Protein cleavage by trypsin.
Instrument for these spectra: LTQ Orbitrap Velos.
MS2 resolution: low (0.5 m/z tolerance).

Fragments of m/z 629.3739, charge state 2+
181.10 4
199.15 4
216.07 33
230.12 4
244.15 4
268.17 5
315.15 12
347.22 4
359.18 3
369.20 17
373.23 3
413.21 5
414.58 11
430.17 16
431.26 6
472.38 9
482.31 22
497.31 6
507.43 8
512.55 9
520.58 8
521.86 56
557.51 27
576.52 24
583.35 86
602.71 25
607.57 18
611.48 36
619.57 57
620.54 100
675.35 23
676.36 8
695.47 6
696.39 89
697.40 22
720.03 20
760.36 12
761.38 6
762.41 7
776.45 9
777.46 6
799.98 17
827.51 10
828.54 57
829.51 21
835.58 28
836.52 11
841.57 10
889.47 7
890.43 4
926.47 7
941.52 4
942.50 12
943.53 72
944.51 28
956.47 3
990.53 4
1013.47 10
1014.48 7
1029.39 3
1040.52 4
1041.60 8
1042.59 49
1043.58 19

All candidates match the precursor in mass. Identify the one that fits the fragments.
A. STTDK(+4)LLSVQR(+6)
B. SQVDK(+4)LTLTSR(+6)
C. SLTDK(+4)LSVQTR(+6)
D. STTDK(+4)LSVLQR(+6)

Best fit: B
Number of matched b and y ions: 1 for A, 19 for B, 3 for C and 3 for D.

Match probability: 0.99
Annotated peaks:
181.10 y1+
199.15 b2-NH3+
216.07 b2+
268.17 y2+
315.15 b3+
369.20 y3+
413.21 b4-NH3+
430.17 b4+
431.26 b4+ iso1
472.38 y8++
482.31 y4+
521.86 y9++
583.35 y5+
620.54 p-H2O++
675.35 b6+
676.36 b6+ iso1
696.39 y6+
697.40 y6+ iso1
776.45 b7+
777.46 b7+ iso1
828.54 y7+
829.51 y7+ iso1
889.47 b8+
890.43 b8+ iso1
926.47 y8-NH3+
943.53 y8+
944.51 y8+ iso1
990.53 b9+
1042.59 y9+
1043.58 y9+ iso1